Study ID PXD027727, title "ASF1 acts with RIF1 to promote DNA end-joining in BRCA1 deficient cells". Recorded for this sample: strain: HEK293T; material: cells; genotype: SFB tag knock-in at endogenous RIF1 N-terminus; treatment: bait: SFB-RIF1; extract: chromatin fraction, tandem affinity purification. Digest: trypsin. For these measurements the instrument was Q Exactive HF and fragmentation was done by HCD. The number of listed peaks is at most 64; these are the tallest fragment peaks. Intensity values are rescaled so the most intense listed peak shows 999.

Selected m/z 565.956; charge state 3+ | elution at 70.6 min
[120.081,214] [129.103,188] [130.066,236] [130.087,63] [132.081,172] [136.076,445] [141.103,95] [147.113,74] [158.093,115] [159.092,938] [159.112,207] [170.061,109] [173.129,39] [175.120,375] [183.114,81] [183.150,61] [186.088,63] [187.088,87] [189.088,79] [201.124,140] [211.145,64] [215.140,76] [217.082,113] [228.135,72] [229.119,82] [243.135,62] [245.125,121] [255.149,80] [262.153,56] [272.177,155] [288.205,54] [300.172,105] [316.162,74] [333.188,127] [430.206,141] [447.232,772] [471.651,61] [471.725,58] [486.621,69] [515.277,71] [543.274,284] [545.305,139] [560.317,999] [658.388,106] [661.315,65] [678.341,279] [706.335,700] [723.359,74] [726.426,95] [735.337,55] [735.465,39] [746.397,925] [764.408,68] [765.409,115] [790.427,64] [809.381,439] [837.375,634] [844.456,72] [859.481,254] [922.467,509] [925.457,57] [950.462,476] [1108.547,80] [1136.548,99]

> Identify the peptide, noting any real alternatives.
* RPMSAYMLWLNASR (0.99)

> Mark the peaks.
560.317 [y5]; 159.092 [immonium W]; 746.397 [y6]; 447.232 [y4]; 706.335 [b6]; 837.375 [b7]; 922.467 [a8]; 950.462 [b8]; 136.076 [immonium Y]; 809.381 [a7]; 175.120 [y1]; 543.274 [b5]; 678.341 [a6]; 859.481 [y7]; 272.177 [int. LW-CO]; 430.206 [y4-NH3]; 333.188 [y3]; 245.125 [y2-NH3]; 158.093 [y1-NH3]; 300.172 [int. LW]; 1136.548 [b9]; 1108.547 [a9]; 316.162 [y3-NH3]; 228.135 [int. LN]; 515.277 [a5]; 186.088 [int. NA]; 262.153 [y2]

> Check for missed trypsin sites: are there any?
It has none.